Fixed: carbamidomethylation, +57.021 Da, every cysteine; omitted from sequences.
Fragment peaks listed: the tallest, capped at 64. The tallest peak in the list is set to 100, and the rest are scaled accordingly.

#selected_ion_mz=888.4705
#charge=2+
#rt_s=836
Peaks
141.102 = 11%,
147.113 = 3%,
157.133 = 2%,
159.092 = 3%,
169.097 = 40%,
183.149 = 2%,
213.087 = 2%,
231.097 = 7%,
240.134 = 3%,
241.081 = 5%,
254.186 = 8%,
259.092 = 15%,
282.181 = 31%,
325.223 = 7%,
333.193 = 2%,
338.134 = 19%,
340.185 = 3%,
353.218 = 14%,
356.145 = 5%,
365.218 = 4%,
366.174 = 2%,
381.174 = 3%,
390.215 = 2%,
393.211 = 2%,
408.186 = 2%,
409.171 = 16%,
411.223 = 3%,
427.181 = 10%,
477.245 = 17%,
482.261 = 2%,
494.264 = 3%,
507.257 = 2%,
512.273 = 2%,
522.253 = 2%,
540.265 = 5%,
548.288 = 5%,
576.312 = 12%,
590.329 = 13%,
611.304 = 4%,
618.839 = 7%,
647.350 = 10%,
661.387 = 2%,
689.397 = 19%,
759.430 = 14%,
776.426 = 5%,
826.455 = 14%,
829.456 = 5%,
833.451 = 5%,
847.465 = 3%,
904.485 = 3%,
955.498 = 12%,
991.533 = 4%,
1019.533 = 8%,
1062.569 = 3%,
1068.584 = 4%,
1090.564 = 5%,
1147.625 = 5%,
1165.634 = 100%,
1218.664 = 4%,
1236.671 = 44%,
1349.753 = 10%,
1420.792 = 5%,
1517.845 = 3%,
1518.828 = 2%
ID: EEPAIAPIEHVLSGWK (almost certain, 99%)
Chemical formula: C82H126N20O24
Calculated monoisotopic mass: 1774.9254 Da
Error: +0.6 ppm
Matched intensity: 83%
Precursor neutral mass: 1774.926 Da
Explained peaks: int(PA-CO) at 141.102 | y1 at 147.113 | imm W at 159.092 | int(PA) at 169.097 | a2 at 231.097 | b2-H2O at 241.081 | b2 at 259.092 | int(PAI) at 282.181 | y2 at 333.193 | b3-H2O at 338.134 | int(PIE) at 340.185 | int(PAIA) at 353.218 | b3 at 356.145 | int(EHV) at 366.174 | y3 at 390.215 | b4-H2O at 409.171 | int(EPAI) at 411.223 | b4 at 427.181 | y4 at 477.245 | a5 at 512.273 | b5-H2O at 522.253 | b5 at 540.265 | int(PIEHV) at 576.312 | y5 at 590.329 | b6 at 611.304 | y11^2 at 618.839 | y6 at 689.397 | y14^2 at 759.430 | y7 at 826.455 | y8 at 955.498 | y9 at 1068.584 | y10-H2O at 1147.625 | y10 at 1165.634 | y11-H2O at 1218.664 | y11 at 1236.671 | y12 at 1349.753 | y13 at 1420.792 | y14 at 1517.845

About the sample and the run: Enzymatic digestion was performed using trypsin. Data were collected on Orbitrap Fusion Lumos.